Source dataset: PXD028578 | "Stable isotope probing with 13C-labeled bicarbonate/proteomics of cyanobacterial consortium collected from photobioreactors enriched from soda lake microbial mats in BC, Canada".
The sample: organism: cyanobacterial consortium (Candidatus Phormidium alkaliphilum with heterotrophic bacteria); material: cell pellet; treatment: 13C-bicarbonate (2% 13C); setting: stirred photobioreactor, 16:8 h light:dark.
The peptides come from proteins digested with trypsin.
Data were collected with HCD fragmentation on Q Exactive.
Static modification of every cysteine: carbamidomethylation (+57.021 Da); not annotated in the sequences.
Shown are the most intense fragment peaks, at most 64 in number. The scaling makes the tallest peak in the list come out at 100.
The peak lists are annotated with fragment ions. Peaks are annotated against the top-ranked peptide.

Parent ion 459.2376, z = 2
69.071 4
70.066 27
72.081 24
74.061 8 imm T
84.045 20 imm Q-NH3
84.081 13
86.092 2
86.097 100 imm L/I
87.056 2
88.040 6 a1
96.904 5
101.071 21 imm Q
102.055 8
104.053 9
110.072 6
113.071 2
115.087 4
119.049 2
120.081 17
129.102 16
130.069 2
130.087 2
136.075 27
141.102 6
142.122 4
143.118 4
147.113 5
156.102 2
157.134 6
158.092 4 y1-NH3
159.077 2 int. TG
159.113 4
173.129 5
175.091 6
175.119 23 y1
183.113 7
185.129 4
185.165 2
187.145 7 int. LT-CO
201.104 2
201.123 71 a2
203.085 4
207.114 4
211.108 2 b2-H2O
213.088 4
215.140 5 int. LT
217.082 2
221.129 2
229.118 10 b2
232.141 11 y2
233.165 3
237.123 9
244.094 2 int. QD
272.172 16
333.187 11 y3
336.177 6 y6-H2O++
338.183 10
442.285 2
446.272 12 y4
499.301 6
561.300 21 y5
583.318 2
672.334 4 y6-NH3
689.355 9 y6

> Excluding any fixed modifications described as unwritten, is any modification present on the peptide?
Modifications to report: none.

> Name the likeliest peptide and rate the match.
DLQDLTGR
Reliability: 99%
Alternatives: nothing close

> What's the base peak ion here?
m/z 86.097 is identified as imm L/I, representing the immonium ion of leucine or isoleucine.

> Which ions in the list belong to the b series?
b2.

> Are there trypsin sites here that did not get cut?
Count: 0.

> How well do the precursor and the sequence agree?
The calculated m/z equals 459.2380; accordingly, the error equals -0.8 ppm.